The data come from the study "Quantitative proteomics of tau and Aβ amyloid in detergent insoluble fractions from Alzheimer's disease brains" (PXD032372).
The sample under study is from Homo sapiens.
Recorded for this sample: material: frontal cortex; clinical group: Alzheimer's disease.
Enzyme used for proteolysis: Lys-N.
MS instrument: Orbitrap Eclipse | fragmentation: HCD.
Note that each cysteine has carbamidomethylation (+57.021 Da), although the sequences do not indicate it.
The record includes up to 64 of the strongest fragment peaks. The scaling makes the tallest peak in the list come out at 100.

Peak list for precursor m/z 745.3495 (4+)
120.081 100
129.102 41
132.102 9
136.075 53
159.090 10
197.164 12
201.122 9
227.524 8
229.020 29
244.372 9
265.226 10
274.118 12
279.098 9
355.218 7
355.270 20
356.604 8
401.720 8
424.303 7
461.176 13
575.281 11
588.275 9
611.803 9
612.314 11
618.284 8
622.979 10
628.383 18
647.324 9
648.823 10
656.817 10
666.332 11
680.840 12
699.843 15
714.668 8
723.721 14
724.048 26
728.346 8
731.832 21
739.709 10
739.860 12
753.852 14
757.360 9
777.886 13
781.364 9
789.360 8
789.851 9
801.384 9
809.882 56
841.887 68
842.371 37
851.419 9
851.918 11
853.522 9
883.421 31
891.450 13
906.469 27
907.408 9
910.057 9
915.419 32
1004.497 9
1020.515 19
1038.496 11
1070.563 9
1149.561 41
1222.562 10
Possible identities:
#1 KLISWYDNEFGYSNRVVDLM[Oxidation]AHM[Oxidation]AS - fairly confident
Modifications: oxidation on M20 and oxidation on M23
Theoretical neutral mass: 2977.3739 Da
Explained intensity: 53%
Protein: Glyceraldehyde-3-phosphate dehydrogenase (GAPDH, P04406)
Neutral mass: 2977.369 Da
Residues whose order the peaks leave open: K1-I3, S4-W5, Y6-D7, G11-Y12, S13-A21, H22-S25
Peak identities: 120.081 imm F; 136.075 imm Y; 159.090 imm W; 201.122 internal IS; 274.118 internal SW; 279.098 internal YD; 355.270 b3; 461.176 y4; 575.281 b9²⁺; 628.383 b5; 648.823 b10²⁺; 699.843 y13-CH4SO²⁺; 731.832 y13²⁺; 809.882 y15-CH4SO²⁺; 841.887 y15²⁺; 883.421 y16-CH4SO²⁺; 906.469 b7; 915.419 y16²⁺; 1020.515 b8; 1149.561 b9